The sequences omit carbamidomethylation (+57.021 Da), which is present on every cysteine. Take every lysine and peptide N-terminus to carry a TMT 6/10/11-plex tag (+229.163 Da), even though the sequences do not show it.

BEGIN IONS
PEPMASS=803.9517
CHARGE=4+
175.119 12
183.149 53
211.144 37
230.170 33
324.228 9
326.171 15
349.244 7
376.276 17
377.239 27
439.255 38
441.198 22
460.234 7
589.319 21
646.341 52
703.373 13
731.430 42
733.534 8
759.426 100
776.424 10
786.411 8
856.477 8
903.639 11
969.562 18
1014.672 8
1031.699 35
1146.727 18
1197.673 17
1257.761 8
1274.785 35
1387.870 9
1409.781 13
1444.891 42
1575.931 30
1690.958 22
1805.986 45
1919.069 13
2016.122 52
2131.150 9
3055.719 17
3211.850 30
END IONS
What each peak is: y1 +K (376.276), y2 +K (733.534), y4 +GL (903.639), y5 +Q (1031.699), y6 +D (1146.727), y7 +Q (1274.785), y8 +I (1387.870), y9 +G (1444.891), y10 +M (1575.931), y11 +D (1690.958), y12 +D (1805.986), y13 +I (1919.069), y14 +P (2016.122), y15 +D (2131.150), b1 +F (377.239), b3 +PD (589.319), b4 +G (646.341), b5 +I (759.426), b6 +P (856.477), b7 +L (969.562), b9 +LD (1197.673), y5-NH3 (1014.672), y7-NH3 (1257.761), y22-H2O 2+ (1409.781), a1 (349.244), a5 (731.430), int(IP-CO) (183.149), int(IP) (211.144), int(IPL) (324.228), int(LDP) (326.171), int(PLLD) (439.255), int(DPID) (441.198), cleaved tag (230.170)
Suggested sequence: FPDGIPLLDPIDDMGIQDQGLKK [0.99]
Theoretical neutral mass: 3211.7771 Da
Matched intensity: 90%
Bonds covered: 20 of 22
From protein: Exosome RNA helicase MTR4 (MTREX, P42285)
Protein's organism: Homo sapiens
Order not fixed by the main ion series: P2-D3, G20-L21

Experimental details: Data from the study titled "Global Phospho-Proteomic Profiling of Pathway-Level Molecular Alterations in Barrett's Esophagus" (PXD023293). The sample derives from Homo sapiens. The sample: material: esophageal biopsy; multiplexed: Barrett's esophagus, paired adjacent normal and non-Barrett's control biopsies. The peptides result from digestion with trypsin. Instrument: Q Exactive HF-X. Peaks come from MaxQuant's processed lists, in which most multiply charged fragments are given as 1+.